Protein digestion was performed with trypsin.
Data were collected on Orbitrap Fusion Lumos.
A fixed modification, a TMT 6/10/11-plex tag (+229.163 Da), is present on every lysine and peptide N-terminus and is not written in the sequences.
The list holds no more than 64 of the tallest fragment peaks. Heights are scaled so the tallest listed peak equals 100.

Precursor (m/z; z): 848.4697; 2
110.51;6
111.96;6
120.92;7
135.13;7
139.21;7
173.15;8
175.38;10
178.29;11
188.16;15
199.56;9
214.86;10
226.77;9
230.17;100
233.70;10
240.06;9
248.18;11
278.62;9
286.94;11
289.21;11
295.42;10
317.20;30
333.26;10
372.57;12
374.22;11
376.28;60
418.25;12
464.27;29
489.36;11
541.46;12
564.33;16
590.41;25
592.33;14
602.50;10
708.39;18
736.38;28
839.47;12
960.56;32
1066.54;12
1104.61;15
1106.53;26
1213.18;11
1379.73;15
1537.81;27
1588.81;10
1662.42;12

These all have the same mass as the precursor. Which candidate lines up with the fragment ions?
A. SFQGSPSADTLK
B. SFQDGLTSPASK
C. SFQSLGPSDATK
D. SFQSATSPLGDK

Candidate A.

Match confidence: 0.99
Interpreted peaks:
  230.17 intact tag
  289.21 a1
  317.20 b1
  376.28 y1
  464.27 b2
  489.36 y2
  564.33 a3
  590.41 y3
  592.33 b3
  708.39 a5
  736.38 b5
  839.47 parent-H2O++
  960.56 y7
  1104.61 y9
  1106.53 b9
  1379.73 y11